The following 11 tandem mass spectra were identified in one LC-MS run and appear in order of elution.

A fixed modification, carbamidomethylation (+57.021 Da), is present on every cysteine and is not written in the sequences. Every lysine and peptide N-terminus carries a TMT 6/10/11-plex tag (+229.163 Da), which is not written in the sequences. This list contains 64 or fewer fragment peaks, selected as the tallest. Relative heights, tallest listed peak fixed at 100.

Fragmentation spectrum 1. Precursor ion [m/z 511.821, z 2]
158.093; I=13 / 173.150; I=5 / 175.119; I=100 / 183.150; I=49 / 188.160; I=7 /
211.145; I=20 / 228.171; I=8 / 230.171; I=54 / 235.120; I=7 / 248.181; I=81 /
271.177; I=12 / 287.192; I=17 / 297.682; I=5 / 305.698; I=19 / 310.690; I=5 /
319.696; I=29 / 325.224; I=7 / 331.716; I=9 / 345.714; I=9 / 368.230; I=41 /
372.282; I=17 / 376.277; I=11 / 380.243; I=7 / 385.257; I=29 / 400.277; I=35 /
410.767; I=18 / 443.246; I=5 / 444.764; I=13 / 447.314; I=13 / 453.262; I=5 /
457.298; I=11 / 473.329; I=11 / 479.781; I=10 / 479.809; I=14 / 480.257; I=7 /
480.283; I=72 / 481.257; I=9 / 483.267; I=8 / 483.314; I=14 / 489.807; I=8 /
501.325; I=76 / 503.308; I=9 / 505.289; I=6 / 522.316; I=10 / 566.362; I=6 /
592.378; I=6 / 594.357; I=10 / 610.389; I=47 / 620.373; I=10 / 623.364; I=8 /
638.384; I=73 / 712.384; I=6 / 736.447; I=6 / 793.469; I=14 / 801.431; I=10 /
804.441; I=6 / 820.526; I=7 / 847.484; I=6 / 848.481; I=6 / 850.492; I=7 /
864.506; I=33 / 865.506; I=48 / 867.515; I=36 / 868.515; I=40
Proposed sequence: GLTHPIR
How sure: secure, 99%
Molecular formula: C43[13C]4H80N13[15N]O11; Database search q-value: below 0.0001; Taxon: Mus musculus
Labelled peaks:
y_1: 175.12
y_3: 385.26
y_4: 522.32
y_5: 623.36
y_6: 736.45
b_1: 287.19
b_2: 400.28
b_3: 501.33
b_4: 638.38
b_4^2: 319.70
y_1-NH3: 158.09
y_2-NH3: 271.18
y_3-NH3: 368.23
y_4-NH3: 505.29
b_3-H2O: 483.31
b_4-H2O: 620.37
b_4-H2O^2: 310.69
a_2: 372.28
a_3: 473.33
a_4: 610.39
prec-NH3^2: 503.31
int. PI-CO: 183.15
int. PI: 211.15
int. HP: 235.12
whole tag: 230.17

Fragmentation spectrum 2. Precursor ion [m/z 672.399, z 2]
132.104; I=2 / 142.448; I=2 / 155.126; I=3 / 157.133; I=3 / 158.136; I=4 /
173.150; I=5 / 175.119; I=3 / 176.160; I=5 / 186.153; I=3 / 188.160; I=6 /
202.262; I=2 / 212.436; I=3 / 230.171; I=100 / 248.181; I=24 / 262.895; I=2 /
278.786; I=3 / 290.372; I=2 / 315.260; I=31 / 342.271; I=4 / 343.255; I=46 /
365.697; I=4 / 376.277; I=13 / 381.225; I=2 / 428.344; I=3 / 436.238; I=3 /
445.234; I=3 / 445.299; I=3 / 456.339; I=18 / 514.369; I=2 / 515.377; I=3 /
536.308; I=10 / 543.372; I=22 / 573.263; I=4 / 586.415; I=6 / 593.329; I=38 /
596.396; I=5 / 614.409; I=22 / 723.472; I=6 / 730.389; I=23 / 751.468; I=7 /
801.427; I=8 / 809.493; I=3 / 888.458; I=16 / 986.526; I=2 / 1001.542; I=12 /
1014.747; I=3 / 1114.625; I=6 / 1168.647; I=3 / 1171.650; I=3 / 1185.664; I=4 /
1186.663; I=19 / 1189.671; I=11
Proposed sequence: IISAHGCK
How sure: secure, 99%
Molecular formula: C53[13C]8H104N14[15N]2O15S; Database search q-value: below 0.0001; Taxon: Mus musculus
Labelled peaks:
y_1: 376.28
y_2: 536.31
y_3: 593.33
y_4: 730.39
y_4^2: 365.70
y_5: 801.43
y_6: 888.46
y_7: 1001.54
b_1: 343.26
b_2: 456.34
b_3: 543.37
b_4: 614.41
b_5: 751.47
b_4-H2O: 596.40
a_1: 315.26
a_2: 428.34
a_3: 515.38
a_4: 586.42
a_5: 723.47
whole tag: 230.17

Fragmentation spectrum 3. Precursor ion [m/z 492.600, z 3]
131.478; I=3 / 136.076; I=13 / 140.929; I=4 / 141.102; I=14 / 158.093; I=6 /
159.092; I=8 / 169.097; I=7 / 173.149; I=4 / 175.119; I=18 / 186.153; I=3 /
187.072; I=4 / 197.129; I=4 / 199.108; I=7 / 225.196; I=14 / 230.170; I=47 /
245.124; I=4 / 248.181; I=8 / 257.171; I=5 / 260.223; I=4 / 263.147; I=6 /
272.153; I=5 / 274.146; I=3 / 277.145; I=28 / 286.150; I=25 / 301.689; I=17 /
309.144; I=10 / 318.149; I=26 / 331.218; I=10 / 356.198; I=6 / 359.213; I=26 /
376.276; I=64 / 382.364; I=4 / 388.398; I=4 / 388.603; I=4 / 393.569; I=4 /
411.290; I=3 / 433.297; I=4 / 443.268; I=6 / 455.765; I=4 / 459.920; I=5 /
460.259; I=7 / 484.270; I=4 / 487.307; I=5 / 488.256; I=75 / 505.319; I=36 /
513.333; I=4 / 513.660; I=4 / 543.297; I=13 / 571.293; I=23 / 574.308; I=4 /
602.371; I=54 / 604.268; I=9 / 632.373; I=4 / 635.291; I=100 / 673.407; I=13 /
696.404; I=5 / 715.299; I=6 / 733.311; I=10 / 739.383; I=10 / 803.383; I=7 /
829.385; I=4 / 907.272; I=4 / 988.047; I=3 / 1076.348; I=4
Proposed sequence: EEM(ox)PAAPEK
How sure: secure, 99%
Molecular formula: C58[13C]8H108N12[15N]2O21S; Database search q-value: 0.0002; Taxon: Mus musculus
Labelled peaks:
y_1: 376.28
y_2: 505.32
y_3: 602.37
y_3^2: 301.69
y_4: 673.41
b_1: 359.21
b_2: 488.26
b_3: 635.29
b_5: 803.38
y_2-H2O: 487.31
b_3-CH4SO: 571.29
b_5-CH4SO: 739.38
a_1: 331.22
a_2: 460.26
int. PA-CO: 141.10
int. PA: 169.10
whole tag: 230.17

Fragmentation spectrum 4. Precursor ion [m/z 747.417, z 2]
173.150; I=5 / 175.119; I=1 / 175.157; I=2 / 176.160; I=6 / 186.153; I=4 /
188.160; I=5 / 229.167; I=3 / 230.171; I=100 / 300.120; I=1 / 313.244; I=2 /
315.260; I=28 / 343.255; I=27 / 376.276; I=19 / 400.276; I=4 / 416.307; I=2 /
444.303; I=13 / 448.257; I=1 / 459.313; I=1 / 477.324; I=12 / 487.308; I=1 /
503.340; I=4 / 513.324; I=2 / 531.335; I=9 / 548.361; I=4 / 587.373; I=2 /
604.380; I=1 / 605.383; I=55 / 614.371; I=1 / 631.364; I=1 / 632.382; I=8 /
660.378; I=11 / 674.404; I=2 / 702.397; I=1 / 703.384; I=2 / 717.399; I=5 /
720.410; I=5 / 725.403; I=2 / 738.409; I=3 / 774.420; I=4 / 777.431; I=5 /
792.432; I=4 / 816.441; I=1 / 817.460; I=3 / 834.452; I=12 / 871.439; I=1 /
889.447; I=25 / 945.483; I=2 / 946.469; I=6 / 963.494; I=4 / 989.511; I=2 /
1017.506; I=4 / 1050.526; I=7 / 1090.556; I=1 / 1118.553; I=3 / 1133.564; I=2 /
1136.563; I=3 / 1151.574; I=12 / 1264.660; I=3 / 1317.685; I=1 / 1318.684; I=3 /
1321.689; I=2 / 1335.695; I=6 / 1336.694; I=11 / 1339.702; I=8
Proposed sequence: ITSEGGDGATK
How sure: secure, 99%
Molecular formula: C57[13C]8H110N14[15N]2O23; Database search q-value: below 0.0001; Taxon: Mus musculus
Labelled peaks:
y_1: 376.28
y_2: 477.32
y_3: 548.36
y_4: 605.38
y_5: 720.41
y_6: 777.43
y_7: 834.45
y_8: 963.49
y_9: 1050.53
y_10: 1151.57
b_1: 343.26
b_2: 444.30
b_3: 531.34
b_4: 660.38
b_5: 717.40
b_6: 774.42
b_7: 889.45
b_8: 946.47
b_9: 1017.51
b_10: 1118.55
y_2-H2O: 459.31
y_4-H2O: 587.37
y_5-H2O: 702.40
y_5-NH3: 703.38
y_7-H2O: 816.44
y_8-H2O: 945.48
y_10-H2O: 1133.56
b_3-H2O: 513.32
b_7-H2O: 871.44
a_1: 315.26
a_2: 416.31
a_3: 503.34
a_4: 632.38
a_9: 989.51
a_10: 1090.56
prec-H2O^2: 738.41
whole tag: 230.17

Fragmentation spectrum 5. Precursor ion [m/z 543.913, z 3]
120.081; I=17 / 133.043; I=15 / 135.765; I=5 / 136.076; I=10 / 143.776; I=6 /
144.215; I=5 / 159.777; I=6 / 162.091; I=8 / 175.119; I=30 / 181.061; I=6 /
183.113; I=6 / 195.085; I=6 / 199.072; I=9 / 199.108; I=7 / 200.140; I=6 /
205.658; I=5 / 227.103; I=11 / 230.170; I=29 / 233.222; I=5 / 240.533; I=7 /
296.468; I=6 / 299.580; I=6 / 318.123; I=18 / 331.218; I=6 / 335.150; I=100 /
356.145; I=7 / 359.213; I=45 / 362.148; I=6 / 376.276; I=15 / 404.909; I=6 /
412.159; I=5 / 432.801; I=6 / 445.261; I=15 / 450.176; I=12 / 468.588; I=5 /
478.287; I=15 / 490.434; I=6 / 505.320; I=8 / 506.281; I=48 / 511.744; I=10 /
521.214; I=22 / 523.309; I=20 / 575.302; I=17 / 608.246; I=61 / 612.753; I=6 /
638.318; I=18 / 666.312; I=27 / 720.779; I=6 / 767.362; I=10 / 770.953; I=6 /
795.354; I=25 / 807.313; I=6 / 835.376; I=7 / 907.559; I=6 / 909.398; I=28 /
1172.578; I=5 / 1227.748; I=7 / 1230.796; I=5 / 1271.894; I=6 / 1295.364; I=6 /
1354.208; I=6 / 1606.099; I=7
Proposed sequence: EFCENLSADCR
How sure: secure, 99%
Molecular formula: C63[13C]4H105N18[15N]O24S2; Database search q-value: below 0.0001; Taxon: Mus musculus
Labelled peaks:
y_1: 175.12
y_2: 335.15
y_3: 450.18
y_4: 521.21
y_5: 608.25
y_7: 835.38
b_1: 359.21
b_2: 506.28
b_3: 666.31
b_4: 795.35
b_5: 909.40
y_2-NH3: 318.12
a_1: 331.22
a_2: 478.29
a_3: 638.32
a_4: 767.36
imm. F: 120.08
imm. C(cam): 133.04
whole tag: 230.17

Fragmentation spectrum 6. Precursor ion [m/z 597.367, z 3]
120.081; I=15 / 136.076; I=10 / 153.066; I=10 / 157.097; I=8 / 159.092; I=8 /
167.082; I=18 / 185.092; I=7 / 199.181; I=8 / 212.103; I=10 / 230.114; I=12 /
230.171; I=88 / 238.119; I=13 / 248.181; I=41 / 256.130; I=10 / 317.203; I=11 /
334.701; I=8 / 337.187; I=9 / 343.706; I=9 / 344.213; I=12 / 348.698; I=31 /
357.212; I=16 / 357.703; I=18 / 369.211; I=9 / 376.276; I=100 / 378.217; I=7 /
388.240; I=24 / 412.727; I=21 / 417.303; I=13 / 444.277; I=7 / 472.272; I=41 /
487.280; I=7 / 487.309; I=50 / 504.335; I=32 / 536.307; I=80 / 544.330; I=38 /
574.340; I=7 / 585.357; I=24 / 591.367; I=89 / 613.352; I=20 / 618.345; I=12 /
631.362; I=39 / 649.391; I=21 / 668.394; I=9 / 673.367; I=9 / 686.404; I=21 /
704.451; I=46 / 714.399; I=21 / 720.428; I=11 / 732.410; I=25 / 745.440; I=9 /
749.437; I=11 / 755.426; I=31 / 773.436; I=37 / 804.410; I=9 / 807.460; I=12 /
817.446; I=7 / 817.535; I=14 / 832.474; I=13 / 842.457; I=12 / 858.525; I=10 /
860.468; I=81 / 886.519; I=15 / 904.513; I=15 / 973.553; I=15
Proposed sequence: SAVGSTQLLLSQK
How sure: secure, 99%
Molecular formula: C73[13C]8H142N18[15N]2O24; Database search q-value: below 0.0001; Taxon: Mus musculus
Labelled peaks:
y_1: 376.28
y_2: 504.34
y_3: 591.37
y_4: 704.45
y_5: 817.54
b_1: 317.20
b_2: 388.24
b_3: 487.31
b_4: 544.33
b_5: 631.36
b_6: 732.41
b_7: 860.47
b_8: 973.55
y_3-NH3: 574.34
y_4-NH3^2: 344.21
b_5-H2O: 613.35
b_6-H2O: 714.40
b_7-H2O: 842.46
a_7: 832.47
int. VG: 157.10
int. TQ-H2O: 212.10
int. TQ: 230.11
whole tag: 230.17
Looks chimeric with: NQLTSLPSAICK, charge 3, m/z 597.35; its peaks: b_2 472.27, y_2 536.31, b_3 585.36, y_3 649.39, b_4 686.40, y_4 720.43, b_5 773.44, y_5 807.46, b_6 886.52, y_6 904.51

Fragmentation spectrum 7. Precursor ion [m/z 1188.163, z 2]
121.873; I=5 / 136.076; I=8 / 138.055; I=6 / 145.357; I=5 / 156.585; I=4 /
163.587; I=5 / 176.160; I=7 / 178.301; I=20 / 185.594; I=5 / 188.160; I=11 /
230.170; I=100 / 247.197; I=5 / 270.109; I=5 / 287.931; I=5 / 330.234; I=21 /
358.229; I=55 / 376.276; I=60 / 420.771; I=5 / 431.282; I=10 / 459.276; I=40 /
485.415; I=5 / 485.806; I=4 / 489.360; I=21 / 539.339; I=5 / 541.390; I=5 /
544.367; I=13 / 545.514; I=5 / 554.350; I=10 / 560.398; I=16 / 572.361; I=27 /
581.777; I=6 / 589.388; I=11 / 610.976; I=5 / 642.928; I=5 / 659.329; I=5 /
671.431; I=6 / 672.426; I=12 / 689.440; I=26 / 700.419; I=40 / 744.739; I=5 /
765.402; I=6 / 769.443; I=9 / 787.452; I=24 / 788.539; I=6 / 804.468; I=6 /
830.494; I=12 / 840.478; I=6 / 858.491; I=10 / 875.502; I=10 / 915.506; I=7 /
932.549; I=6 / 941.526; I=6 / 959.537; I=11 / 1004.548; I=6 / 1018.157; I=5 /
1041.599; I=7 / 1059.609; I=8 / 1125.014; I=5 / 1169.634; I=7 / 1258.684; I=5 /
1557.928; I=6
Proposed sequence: QTLQSATVEAIEADEAIK
How sure: secure, 99%
Molecular formula: C97[13C]8H177N23[15N]2O36; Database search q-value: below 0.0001; Taxon: Mus musculus
Labelled peaks:
y_1: 376.28
y_2: 489.36
y_3: 560.40
y_4: 689.44
y_5: 804.47
y_6: 875.50
y_7: 1004.55
b_1: 358.23
b_2: 459.28
b_3: 572.36
b_4: 700.42
b_5: 787.45
b_6: 858.49
b_7: 959.54
b_10: 1258.68
y_4-H2O: 671.43
b_3-H2O: 554.35
b_5-H2O: 769.44
b_6-H2O: 840.48
b_7-H2O: 941.53
b_9-H2O: 1169.63
a_1: 330.23
a_2: 431.28
a_3: 544.37
a_4: 672.43
a_6: 830.49
whole tag: 230.17

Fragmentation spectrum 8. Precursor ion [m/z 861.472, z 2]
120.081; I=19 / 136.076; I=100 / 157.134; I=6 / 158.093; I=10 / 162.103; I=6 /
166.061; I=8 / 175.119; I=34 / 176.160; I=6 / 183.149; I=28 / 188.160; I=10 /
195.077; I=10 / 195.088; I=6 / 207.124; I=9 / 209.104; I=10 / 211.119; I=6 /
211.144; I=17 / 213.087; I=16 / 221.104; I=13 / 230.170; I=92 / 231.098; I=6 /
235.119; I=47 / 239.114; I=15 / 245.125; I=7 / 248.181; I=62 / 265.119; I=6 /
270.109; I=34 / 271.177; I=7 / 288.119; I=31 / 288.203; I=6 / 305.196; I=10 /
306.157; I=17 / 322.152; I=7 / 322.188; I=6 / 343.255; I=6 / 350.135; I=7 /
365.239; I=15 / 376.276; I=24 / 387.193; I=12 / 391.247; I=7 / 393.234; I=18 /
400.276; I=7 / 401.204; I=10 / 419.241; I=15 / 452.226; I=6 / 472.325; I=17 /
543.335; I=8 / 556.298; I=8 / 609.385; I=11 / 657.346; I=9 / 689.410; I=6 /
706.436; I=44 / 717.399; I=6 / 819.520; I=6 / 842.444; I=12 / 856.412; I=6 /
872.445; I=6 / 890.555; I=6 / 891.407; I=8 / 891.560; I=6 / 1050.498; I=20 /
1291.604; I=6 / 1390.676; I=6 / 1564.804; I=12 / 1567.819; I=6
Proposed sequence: YYTYTELLAISR
How sure: probable, 90%
Molecular formula: C78[13C]4H125N16[15N]O23; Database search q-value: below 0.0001; Taxon: Mus musculus
Labelled peaks:
y_1: 175.12
b_1: 393.23
b_2: 556.30
b_3: 657.35
b_6: 1050.50
y_1-NH3: 158.09
y_2-NH3: 245.13
a_1: 365.24
imm. Y: 136.08
whole tag: 230.17

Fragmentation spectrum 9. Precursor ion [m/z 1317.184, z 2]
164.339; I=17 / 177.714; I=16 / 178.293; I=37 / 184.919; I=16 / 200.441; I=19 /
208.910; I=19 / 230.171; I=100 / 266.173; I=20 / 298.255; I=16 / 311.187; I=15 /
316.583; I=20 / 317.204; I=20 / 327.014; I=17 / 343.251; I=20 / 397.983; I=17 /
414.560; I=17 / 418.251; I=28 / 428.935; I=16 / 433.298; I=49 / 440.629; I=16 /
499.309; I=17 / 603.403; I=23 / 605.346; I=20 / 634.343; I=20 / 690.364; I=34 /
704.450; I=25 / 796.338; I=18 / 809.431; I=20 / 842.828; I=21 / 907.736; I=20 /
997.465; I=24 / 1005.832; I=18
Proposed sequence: STSQGFCFNILCVGETGIGK
How sure: probable, 90%
Molecular formula: C109[13C]8H187N27[15N]2O35S2; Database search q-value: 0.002; Taxon: Mus musculus
Labelled peaks:
y_2: 433.30
y_4: 603.40
y_5: 704.45
b_1: 317.20
b_2: 418.25
b_5: 690.36
b_7: 997.47
whole tag: 230.17

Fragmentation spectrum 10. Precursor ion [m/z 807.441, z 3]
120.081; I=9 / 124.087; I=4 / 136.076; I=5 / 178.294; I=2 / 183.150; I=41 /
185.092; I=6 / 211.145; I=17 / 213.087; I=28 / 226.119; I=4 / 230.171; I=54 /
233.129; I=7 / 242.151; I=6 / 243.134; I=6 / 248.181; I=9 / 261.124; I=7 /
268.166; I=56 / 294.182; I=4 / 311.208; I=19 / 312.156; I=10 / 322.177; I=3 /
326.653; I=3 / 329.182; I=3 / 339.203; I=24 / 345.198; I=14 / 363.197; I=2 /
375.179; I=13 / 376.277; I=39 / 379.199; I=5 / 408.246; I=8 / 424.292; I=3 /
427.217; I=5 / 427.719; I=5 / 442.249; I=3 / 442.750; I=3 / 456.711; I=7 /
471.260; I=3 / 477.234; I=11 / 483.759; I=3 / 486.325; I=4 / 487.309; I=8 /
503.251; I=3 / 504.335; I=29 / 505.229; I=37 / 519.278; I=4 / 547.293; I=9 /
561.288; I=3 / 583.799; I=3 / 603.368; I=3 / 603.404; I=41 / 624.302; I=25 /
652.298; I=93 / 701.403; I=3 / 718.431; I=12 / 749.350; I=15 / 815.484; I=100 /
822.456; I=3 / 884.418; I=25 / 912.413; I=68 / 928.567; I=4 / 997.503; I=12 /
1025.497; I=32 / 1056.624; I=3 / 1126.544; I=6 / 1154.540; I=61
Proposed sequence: DCFPYLEPLGAIPDVQK
How sure: secure, 99%
Molecular formula: C106[13C]8H176N22[15N]2O31S; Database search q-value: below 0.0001; Taxon: Mus musculus
Labelled peaks:
y_1: 376.28
y_2: 504.34
y_3: 603.40
y_4: 718.43
y_5: 815.48
y_5^2: 408.25
y_6: 928.57
y_8: 1056.62
b_1: 345.20
b_2: 505.23
b_3: 652.30
b_4: 749.35
b_5: 912.41
b_6: 1025.50
b_7: 1154.54
y_2-H2O: 486.33
y_2-NH3: 487.31
y_4-NH3: 701.40
a_2: 477.23
a_3: 624.30
a_5: 884.42
a_6: 997.50
a_7: 1126.54
int. PL-CO: 183.15
int. PD-CO: 185.09
int. PL: 211.15
int. PD: 213.09
int. PY-CO: 233.13
int. LGA: 242.15
int. LE: 243.13
int. PY: 261.12
int. PLG: 268.17
int. PDV: 312.16
int. PLGA: 339.20
int. PYLE: 503.25
imm. F: 120.08
imm. Y: 136.08
whole tag: 230.17

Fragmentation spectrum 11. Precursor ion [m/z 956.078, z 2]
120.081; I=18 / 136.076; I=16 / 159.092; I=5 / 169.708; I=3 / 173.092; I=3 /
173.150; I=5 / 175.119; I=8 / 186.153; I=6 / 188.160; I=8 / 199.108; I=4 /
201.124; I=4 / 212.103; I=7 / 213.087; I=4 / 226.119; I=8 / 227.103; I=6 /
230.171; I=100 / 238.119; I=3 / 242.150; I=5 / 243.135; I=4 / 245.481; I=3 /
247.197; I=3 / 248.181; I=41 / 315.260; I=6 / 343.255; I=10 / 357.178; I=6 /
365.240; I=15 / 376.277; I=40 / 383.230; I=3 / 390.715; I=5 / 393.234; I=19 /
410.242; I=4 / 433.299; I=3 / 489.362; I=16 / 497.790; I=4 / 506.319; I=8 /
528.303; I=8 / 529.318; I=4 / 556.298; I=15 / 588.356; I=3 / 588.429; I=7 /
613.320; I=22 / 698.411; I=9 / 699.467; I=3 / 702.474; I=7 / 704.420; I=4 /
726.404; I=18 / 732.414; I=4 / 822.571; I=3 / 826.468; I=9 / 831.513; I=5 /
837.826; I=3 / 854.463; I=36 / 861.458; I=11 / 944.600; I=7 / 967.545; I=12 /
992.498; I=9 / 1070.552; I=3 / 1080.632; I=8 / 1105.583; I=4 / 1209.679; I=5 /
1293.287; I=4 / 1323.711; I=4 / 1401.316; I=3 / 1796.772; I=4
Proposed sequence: YYGLQILENVIK
How sure: secure, 99%
Molecular formula: C85[13C]8H149N17[15N]2O23; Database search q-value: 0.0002; Taxon: Mus musculus
Labelled peaks:
y_1: 376.28
y_2: 489.36
y_3: 588.43
y_4: 702.47
y_5: 831.51
y_6: 944.60
b_1: 393.23
b_2: 556.30
b_3: 613.32
b_4: 726.40
b_5: 854.46
b_6: 967.55
b_7: 1080.63
b_8: 1209.68
b_9: 1323.71
a_1: 365.24
a_2: 528.30
a_4: 698.41
a_5: 826.47
int. LQ: 242.15
int. LE: 243.14
int. LEN: 357.18
imm. Y: 136.08
whole tag: 230.17

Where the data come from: The sample comes from Mus musculus. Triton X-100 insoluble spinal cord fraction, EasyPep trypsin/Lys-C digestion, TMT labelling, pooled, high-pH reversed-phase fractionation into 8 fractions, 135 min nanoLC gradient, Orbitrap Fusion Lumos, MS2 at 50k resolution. Conditions of this sample: material: spinal cord, Triton X-100 insoluble fraction; extract: 0.5% Triton X-100 insoluble fraction. Digestion protease: trypsin. Instrument of acquisition: Orbitrap Fusion Lumos.